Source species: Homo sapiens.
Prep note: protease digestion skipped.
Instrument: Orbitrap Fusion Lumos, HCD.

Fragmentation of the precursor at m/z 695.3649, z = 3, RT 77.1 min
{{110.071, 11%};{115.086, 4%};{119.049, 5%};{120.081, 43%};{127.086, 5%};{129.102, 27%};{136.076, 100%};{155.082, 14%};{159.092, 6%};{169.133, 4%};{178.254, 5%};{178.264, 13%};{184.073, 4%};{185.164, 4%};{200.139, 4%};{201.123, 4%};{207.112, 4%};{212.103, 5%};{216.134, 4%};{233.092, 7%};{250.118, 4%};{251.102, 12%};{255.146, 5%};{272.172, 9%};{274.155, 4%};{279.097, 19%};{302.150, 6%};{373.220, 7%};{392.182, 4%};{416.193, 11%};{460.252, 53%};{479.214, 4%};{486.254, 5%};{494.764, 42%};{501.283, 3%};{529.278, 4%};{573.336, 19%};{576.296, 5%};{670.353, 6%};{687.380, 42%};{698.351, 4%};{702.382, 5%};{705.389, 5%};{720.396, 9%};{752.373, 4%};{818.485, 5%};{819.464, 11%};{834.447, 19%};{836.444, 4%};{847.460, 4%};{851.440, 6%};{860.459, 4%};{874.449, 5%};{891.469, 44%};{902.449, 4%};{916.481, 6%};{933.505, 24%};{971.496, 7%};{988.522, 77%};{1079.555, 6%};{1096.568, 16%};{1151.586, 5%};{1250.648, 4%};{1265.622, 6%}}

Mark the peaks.
272.17  y2
373.22  y3
460.25  y4
573.34  y5
687.38  y6
834.45  y7
891.47  y8
988.52  y9
494.76  y9(2+)
1151.59  y10
576.30  y10(2+)
1265.62  y11
279.10  b2
392.18  b3
479.21  b4
720.40  b6
819.46  b7
933.51  b8
1096.57  b9
1250.65  b11
255.15  y2-NH3
670.35  y6-NH3
874.45  y8-NH3
971.50  y9-NH3
486.25  y9-NH3(2+)
702.38  b6-H2O
916.48  b8-NH3
251.10  a2
127.09  int. PG-CO
155.08  int. PG
201.12  int. LS
216.13  int. SK
302.15  int. PGF
416.19  int. PGFN
529.28  int. PGFNI
120.08  immonium F
136.08  immonium Y

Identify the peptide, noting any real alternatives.
#1 YDLSKLVNYPGFNISTPR (0.99)

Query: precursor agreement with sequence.
The error is -0.5 ppm, given a calculated m/z of 695.3652.